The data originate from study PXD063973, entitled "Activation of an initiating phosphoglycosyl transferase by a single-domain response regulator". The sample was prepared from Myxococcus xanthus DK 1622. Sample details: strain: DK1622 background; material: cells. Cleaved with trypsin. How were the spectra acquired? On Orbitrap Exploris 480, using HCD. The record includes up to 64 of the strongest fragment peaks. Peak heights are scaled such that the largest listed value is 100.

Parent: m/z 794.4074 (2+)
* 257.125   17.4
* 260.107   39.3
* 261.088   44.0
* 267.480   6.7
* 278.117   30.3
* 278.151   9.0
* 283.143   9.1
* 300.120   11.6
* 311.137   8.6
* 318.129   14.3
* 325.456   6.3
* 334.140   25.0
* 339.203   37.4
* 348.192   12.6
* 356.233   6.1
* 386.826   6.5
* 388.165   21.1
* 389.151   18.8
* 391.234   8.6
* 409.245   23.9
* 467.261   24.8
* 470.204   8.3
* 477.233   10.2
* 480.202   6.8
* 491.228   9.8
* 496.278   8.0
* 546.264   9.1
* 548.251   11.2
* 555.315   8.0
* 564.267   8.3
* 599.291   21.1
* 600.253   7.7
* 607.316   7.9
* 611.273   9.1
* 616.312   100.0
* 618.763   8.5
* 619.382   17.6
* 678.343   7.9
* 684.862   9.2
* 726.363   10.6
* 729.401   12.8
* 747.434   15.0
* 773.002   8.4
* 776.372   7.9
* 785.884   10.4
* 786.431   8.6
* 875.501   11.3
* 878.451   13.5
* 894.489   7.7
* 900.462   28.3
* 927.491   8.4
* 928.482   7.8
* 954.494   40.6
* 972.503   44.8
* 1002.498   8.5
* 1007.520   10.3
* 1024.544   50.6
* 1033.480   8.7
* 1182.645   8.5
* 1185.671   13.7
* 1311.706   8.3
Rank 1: FVTESPPTLPLQQM [0.99]
Chemical formula: C72H114N16O22S
Precursor error: -0.7 ppm
Explained intensity: 63%
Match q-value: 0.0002
Protein: Serine/threonine protein kinase (MXAN_1892, Q1DB36)
Location: 270-283
Taxon: Myxococcus xanthus
Observed mass: 1586.800 Da
Termini: one end was not made by the enzyme
Order not shown by the fragments: F1-T3, P7-T8, P10-L11, Q13-M14
Annotation:
* 257.125   17.4 int QQ
* 260.107   39.3 y2-H2O
* 261.088   44.0 y2-NH3
* 267.480   6.7 ?
* 278.117   30.3 y2
* 278.151   9.0 ?
* 283.143   9.1 ?
* 300.120   11.6 int TES-H2O
* 311.137   8.6 ?
* 318.129   14.3 int TES
* 325.456   6.3 ?
* 334.140   25.0 ?
* 339.203   37.4 int PLQ
* 348.192   12.6 b3
* 356.233   6.1 ?
* 386.826   6.5 ?
* 388.165   21.1 y3-H2O
* 389.151   18.8 y3-NH3
* 391.234   8.6 ?
* 409.245   23.9 int PPTL
* 467.261   24.8 int PLQQ
* 470.204   8.3 ?
* 477.233   10.2 b4
* 480.202   6.8 ?
* 491.228   9.8 ?
* 496.278   8.0 ?
* 546.264   9.1 ?
* 548.251   11.2 ?
* 555.315   8.0 ?
* 564.267   8.3 b5
* 599.291   21.1 y5-NH3
* 600.253   7.7 ?
* 607.316   7.9 ?
* 611.273   9.1 ?
* 616.312   100.0 y5
* 618.763   8.5 ?
* 619.382   17.6 int PPTLPL
* 678.343   7.9 ?
* 684.862   9.2 ?
* 726.363   10.6 ?
* 729.401   12.8 y6
* 747.434   15.0 ?
* 773.002   8.4 ?
* 776.372   7.9 ?
* 785.884   10.4 ?
* 786.431   8.6 ?
* 875.501   11.3 ?
* 878.451   13.5 ?
* 894.489   7.7 ?
* 900.462   28.3 ?
* 927.491   8.4 y8
* 928.482   7.8 ?
* 954.494   40.6 b9-H2O
* 972.503   44.8 b9
* 1002.498   8.5 ?
* 1007.520   10.3 y9-NH3
* 1024.544   50.6 y9
* 1033.480   8.7 ?
* 1182.645   8.5 b11
* 1185.671   13.7 ?
* 1311.706   8.3 ?